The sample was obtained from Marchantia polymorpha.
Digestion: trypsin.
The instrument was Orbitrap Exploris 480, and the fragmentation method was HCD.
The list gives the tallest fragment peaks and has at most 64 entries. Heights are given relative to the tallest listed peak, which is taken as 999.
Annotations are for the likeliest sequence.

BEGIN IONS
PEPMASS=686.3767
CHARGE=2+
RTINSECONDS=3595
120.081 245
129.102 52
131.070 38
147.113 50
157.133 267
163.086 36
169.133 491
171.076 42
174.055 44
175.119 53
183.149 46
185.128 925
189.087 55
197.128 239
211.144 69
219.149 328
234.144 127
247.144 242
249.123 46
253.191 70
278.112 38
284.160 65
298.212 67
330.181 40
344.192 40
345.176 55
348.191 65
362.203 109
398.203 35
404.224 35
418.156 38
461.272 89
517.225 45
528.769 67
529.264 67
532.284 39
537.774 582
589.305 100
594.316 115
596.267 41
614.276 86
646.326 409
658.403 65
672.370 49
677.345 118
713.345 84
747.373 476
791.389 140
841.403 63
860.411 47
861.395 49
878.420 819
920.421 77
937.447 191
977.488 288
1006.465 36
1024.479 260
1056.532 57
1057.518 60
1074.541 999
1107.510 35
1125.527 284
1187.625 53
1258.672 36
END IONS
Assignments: 129.102 [y1-H2O], 147.113 [y1], 157.133 [a2], 169.133 [internal-PV-CO], 183.149 [internal-LP-CO], 185.128 [b2], 197.128 [internal-PV], 211.144 [internal-LP], 234.144 [y2], 284.160 [internal-PVS], 298.212 [b3], 344.192 [y3-H2O], 345.176 [y3-NH3], 362.203 [y3], 398.203 [internal-PVSN], 418.156 [internal-SNSE], 461.272 [y4], 528.769 [y10-H2O++], 529.264 [y10-NH3++], 537.774 [y10++], 594.316 [y11++], 614.276 [internal-PVSNSE], 677.345 [y6], 791.389 [y7], 860.411 [y8-H2O], 861.395 [y8-NH3], 878.420 [y8], 977.488 [y9], 1056.532 [y10-H2O], 1057.518 [y10-NH3], 1074.541 [y10], 1187.625 [y11], 1258.672 [y12]
Suggested sequence: IALPVSNSEVQSK
Match probability: 99%
Alternative assignments: nothing close
Modified residues: none
Elemental formula: C59H102N16O21
Theoretical neutral mass: 1370.7405 Da
Share of listed intensity explained: 64%
Backbone bonds with an ion: 11 of 12
Protein's organism: Marchantia polymorpha